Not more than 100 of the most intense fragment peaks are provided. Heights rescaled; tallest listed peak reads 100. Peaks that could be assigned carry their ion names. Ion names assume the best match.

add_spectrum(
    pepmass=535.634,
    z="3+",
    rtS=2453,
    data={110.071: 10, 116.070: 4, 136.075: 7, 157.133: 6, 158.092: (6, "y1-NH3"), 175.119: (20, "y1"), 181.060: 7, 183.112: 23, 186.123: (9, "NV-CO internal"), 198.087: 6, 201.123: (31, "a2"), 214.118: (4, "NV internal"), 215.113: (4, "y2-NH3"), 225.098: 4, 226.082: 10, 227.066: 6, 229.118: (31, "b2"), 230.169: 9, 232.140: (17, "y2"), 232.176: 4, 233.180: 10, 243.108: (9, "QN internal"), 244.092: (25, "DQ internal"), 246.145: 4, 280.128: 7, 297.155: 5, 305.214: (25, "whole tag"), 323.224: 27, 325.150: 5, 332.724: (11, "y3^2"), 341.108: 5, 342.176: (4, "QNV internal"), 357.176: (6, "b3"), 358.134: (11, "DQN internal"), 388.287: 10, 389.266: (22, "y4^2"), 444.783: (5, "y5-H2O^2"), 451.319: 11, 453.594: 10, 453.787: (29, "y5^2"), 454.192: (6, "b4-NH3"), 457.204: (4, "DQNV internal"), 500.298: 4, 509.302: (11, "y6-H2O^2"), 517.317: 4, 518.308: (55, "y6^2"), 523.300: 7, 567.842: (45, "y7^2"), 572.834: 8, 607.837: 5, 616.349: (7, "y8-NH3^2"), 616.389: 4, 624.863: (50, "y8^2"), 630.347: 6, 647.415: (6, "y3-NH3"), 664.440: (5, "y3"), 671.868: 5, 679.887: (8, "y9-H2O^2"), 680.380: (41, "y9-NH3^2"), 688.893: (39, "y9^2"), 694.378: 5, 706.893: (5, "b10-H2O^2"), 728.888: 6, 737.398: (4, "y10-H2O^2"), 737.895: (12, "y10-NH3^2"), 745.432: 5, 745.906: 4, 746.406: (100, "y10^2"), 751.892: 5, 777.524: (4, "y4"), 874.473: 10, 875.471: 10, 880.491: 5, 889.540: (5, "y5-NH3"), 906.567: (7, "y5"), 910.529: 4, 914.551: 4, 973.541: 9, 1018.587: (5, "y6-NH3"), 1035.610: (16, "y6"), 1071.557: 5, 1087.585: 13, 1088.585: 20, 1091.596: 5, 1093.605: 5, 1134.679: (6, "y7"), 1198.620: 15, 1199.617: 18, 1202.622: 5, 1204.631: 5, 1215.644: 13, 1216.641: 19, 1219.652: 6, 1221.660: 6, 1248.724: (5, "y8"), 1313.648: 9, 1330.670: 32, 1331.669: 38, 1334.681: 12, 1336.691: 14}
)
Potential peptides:
* IDQNVEELK[TMTpro]GR - 99%
Backbone bonds with an ion: 10 of 10 | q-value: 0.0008 | Protein match: Apolipoprotein A-IV (APOA4, P06727) | Order not shown by the fragments: none

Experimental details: The sample was sourced from Homo sapiens. For digestion, trypsin was used. Acquisition: HCD on Orbitrap Exploris 480.